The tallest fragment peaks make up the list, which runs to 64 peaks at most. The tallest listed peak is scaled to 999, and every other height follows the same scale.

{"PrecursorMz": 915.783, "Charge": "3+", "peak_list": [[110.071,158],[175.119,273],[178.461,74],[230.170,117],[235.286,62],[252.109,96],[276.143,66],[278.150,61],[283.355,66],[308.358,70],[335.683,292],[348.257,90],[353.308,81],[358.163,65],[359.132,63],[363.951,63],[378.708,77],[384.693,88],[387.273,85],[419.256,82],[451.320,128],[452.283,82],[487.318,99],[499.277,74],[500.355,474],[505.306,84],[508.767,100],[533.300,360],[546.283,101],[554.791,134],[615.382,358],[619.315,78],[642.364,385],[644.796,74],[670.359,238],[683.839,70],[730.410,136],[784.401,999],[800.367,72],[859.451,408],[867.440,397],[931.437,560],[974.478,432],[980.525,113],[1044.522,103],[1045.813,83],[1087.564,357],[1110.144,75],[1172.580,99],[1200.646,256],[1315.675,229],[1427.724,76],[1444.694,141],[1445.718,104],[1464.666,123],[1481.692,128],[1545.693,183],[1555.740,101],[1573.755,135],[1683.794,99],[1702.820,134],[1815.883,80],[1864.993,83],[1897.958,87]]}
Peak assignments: 110.071 -> imm H; 175.119 -> y1; 252.109 -> internal NH; 335.683 -> b3++; 358.163 -> internal EDL; 387.273 -> y3; 419.256 -> b1; 500.355 -> y4; 505.306 -> a2; 533.300 -> b2; 615.382 -> y5; 642.364 -> a3; 670.359 -> b3; 730.410 -> y6; 784.401 -> b4; 859.451 -> y7; 867.440 -> b5-CH4SO; 931.437 -> b5; 974.478 -> y8; 980.525 -> b6-CH4SO; 1044.522 -> b6; 1087.564 -> y9; 1172.580 -> b7; 1200.646 -> y10; 1315.675 -> y11; 1481.692 -> b10-CH4SO; 1545.693 -> b10; 1555.740 -> y13-H2O; 1573.755 -> y13; 1683.794 -> y14-H2O
ID: (+304.21)-NNHNM(+15.99)LQEEDLIDEDDILVR (confidence 0.99)
Modified residues: a TMTpro tag on the N-terminus and oxidation on M5; Chemical formula: C108[13C]7H186N30[15N]2O43S; Monoisotopic mass: 2744.3248 Da; Share of listed intensity explained: 72%; Bonds covered: 17 of 19; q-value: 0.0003; Protein: Complement C4-B (C4b, P01029); Species: Mus musculus

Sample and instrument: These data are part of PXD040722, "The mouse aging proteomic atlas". The sample under study is from Mus musculus. Sample conditions: strain: C57BL/6J; genotype: wild type; mixed in run: ages 6, 15, 24 and 30 months. Protease used: trypsin. The instrument used was Orbitrap Fusion Lumos.